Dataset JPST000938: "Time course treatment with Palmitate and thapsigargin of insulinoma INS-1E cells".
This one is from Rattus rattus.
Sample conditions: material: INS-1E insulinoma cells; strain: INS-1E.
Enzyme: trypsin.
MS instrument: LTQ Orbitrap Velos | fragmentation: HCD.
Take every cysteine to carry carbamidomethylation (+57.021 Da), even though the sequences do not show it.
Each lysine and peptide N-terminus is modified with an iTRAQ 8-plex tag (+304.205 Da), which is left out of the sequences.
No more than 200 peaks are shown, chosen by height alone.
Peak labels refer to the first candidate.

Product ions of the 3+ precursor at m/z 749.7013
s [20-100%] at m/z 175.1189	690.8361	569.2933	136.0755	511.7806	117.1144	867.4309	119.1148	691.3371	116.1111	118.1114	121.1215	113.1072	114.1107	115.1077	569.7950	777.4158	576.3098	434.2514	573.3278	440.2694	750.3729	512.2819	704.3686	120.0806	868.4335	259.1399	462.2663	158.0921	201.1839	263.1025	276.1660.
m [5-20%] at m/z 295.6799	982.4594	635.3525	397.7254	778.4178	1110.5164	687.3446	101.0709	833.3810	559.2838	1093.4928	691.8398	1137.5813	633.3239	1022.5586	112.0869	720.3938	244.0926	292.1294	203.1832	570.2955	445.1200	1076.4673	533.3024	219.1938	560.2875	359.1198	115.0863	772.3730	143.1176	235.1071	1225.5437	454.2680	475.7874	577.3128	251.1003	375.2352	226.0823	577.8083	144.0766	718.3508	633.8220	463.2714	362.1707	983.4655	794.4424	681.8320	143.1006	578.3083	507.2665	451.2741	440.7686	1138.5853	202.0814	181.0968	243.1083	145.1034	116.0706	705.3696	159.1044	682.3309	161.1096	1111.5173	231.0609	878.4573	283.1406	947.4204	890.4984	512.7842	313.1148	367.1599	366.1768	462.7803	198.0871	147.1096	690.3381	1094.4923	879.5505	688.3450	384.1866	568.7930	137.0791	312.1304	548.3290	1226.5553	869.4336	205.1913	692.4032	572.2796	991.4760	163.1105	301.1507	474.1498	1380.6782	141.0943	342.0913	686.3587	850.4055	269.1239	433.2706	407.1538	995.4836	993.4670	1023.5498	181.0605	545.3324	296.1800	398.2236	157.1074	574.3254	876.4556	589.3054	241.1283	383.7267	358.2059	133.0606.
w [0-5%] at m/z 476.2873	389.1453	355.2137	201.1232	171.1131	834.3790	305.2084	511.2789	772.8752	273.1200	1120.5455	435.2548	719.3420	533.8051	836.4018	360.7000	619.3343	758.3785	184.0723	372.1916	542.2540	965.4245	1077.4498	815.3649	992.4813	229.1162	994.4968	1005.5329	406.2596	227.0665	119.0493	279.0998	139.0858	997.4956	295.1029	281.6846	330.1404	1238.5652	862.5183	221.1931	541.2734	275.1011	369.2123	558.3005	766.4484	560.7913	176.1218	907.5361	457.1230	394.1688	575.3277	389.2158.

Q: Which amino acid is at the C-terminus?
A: Arginine (R)

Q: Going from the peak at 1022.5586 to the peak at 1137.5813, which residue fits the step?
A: A difference of 115.0227 is observed; it matches aspartate (D), residue mass 115.0269.

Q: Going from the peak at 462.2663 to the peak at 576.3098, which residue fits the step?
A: Gap: 114.0435 | Match: asparagine (N) | Residue mass: 114.0429

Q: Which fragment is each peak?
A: 175.1189 -> y1 +R, 276.1660 -> y2 +T, 375.2352 -> y3 +V, 462.2663 -> y4 +S, 576.3098 -> y5 +N, 704.3686 -> y6 +Q, 867.4309 -> y7 +Y, 982.4594 -> y8 +D, 1110.5164 -> y9 +Q, 1225.5437 -> y10 +D, 434.2514 -> b1 +E, 295.6799 -> b2^2+ +R, 369.2123 -> b3^2+ +F, 794.4424 -> b4 +G, 397.7254 -> b4^2+, 907.5361 -> b5 +I, 454.2680 -> b5^2+, 1022.5586 -> b6 +D, 511.7806 -> b6^2+, 1137.5813 -> b7 +D, 569.2933 -> b7^2+, 633.3239 -> b8^2+ +Q, 1380.6782 -> b9 +D, 690.8361 -> b9^2+, 772.3730 -> b10^2+ +Y, 836.4018 -> b11^2+ +Q, 157.1074 -> y1-H2O, 158.0921 -> y1-NH3, 259.1399 -> y2-NH3, 358.2059 -> y3-NH3, 558.3005 -> y5-H2O, 559.2838 -> y5-NH3, 686.3587 -> y6-H2O, 687.3446 -> y6-NH3, 850.4055 -> y7-NH3, 965.4245 -> y8-NH3, 1093.4928 -> y9-NH3, 573.3278 -> b2-NH3, 720.3938 -> b3-NH3, 360.7000 -> b3-NH3^2+, 777.4158 -> b4-NH3, 389.2158 -> b4-NH3^2+, 890.4984 -> b5-NH3, 1005.5329 -> b6-NH3, 1120.5455 -> b7-NH3, 681.8320 -> b9-H2O^2+, 406.2596 -> a1, 766.4484 -> a4, 143.1176 -> int GI-CO, 171.1131 -> int GI, 184.0723 -> int NS-H2O, 201.1232 -> int VT, 202.0814 -> int NS, 229.1162 -> int ID, 231.0609 -> int DD, 243.1083 -> int QN, 244.0926 -> int DQ, 251.1003 -> int DY-CO, 279.0998 -> int DY, 283.1406 -> int NSV-H2O, 292.1294 -> int YQ, 301.1507 -> int NSV, 312.1304 -> int QNS-H2O, 330.1404 -> int QNS, 359.1198 -> int DDQ, 407.1538 -> int QDY, 474.1498 -> int DDQD, 101.0709 -> imm(Q), 112.0869 -> imm(R-NH3), 136.0755 -> imm(Y), 305.2084 -> whole tag, 113.1072 -> reporter, 114.1107 -> reporter, 115.1077 -> reporter, 116.1111 -> reporter, 117.1144 -> reporter, 118.1114 -> reporter, 119.1148 -> reporter, 121.1215 -> reporter, 137.0791 -> imm(Y) isotope, 176.1218 -> y1 isotope, 296.1800 -> b2^2+ isotope, 398.2236 -> b4^2+ isotope, 435.2548 -> b1 isotope, 463.2714 -> y4 isotope, 512.2819 -> b6^2+ isotope, 512.7842 -> b6^2+ 2nd isotope, 560.2875 -> y5-NH3 isotope, 569.7950 -> b7^2+ isotope, 570.2955 -> b7^2+ 2nd isotope, 574.3254 -> b2-NH3 isotope, 575.3277 -> b2-NH3 2nd isotope, 577.3128 -> y5 isotope, 633.8220 -> b8^2+ isotope, 682.3309 -> b9-H2O^2+ isotope, 688.3450 -> y6-NH3 isotope, 691.3371 -> b9^2+ isotope, 691.8398 -> b9^2+ 2nd isotope, 705.3696 -> y6 isotope, 772.8752 -> b10^2+ isotope, 778.4178 -> b4-NH3 isotope, 868.4335 -> y7 isotope, 869.4336 -> y7 2nd isotope, 983.4655 -> y8 isotope, 1023.5498 -> b6 isotope, 1094.4923 -> y9-NH3 isotope, 1111.5173 -> y9 isotope, 1138.5853 -> b7 isotope, 1226.5553 -> y10 isotope

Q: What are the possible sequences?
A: ERFGIDDQDYQNSVTR (99%)

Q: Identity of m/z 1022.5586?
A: At m/z 1022.5586 the ion is b6, which denotes the first 6 residues (ERFGID), charge 1+.